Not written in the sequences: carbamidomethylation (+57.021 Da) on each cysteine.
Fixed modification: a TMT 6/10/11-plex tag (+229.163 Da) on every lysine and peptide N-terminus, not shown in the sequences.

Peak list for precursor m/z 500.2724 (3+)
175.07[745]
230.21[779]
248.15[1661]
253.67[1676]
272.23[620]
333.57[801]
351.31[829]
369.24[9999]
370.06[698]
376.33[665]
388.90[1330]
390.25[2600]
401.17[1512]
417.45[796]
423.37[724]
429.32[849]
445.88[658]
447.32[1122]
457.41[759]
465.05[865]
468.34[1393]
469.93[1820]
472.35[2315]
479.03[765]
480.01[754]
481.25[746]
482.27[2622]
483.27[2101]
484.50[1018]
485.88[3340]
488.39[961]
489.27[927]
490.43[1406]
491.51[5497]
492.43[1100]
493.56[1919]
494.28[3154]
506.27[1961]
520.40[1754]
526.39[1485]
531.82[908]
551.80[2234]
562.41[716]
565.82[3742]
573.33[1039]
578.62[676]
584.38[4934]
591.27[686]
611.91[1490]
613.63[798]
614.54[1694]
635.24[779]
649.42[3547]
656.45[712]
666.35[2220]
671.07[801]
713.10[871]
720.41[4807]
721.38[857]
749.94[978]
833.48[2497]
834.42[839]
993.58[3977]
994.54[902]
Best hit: LFTELCHPPR
ID confidence: high
Alternatives: -
Mods: only the fixed ones
Precursor error: -0.8 ppm
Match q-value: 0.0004
Precursor neutral mass: 1497.795 Da
Order not shown by the fragments: L1-F2
Annotated peaks:
m/z 175.07: y1
m/z 253.67: y4(2+)
m/z 272.23: y2
m/z 333.57: y5(2+)
m/z 369.24: y3
m/z 370.06: y3 13C
m/z 390.25: y6(2+)
m/z 417.45: b5(2+)
m/z 445.88: y7-H2O(2+)
m/z 472.35: b2-H2O
m/z 490.43: b2
m/z 494.28: precursor-H2O(3+)
m/z 506.27: y4
m/z 565.82: b7(2+)
m/z 573.33: b3-H2O
m/z 591.27: b3
m/z 614.54: b8(2+)
m/z 666.35: y5
m/z 720.41: b4
m/z 721.38: b4 13C
m/z 833.48: b5
m/z 834.42: b5 13C
m/z 993.58: b6
m/z 994.54: b6 13C

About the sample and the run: The sample is from Homo sapiens. The sample: fraction: 17. The digesting enzyme was trypsin. MS/MS on Orbitrap Fusion Lumos, fragmentation by CID. Fragment tolerance: 0.5 m/z.